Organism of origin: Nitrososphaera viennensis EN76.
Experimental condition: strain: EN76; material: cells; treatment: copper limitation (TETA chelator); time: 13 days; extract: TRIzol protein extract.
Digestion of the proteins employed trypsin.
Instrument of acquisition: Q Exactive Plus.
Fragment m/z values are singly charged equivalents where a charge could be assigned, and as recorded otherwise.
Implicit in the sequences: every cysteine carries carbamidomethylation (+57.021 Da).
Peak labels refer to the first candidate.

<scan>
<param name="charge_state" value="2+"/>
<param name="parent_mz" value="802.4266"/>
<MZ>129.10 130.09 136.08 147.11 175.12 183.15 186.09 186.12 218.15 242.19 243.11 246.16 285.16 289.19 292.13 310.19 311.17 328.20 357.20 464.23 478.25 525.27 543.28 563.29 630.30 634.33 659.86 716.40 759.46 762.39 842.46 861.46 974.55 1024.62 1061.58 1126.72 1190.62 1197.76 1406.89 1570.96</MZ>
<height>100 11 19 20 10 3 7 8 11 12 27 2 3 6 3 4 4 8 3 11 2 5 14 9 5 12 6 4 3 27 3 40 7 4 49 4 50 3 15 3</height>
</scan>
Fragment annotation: 175.12 = y1; 246.16 = y2; 464.23 = y4; 563.29 = y5; 634.33 = y6; 762.39 = y7; 861.46 = y8; 974.55 = y9; 1061.58 = y10; 1190.62 = y11; 659.86 = y12++; 716.40 = y13++; 543.28 = b5; 630.30 = b6; 842.46 = b8; 525.27 = b5-H2O; 242.19 = int(LK)
Putative peptide: GDLKESLVQAVSMAR (confidence 99%)
PTMs: none; Chemical formula: C67H118N20O23S; Backbone bonds with an ion: 12 of 14; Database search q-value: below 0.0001; Taxon: Nitrososphaera viennensis; Observed mass: 1602.839 Da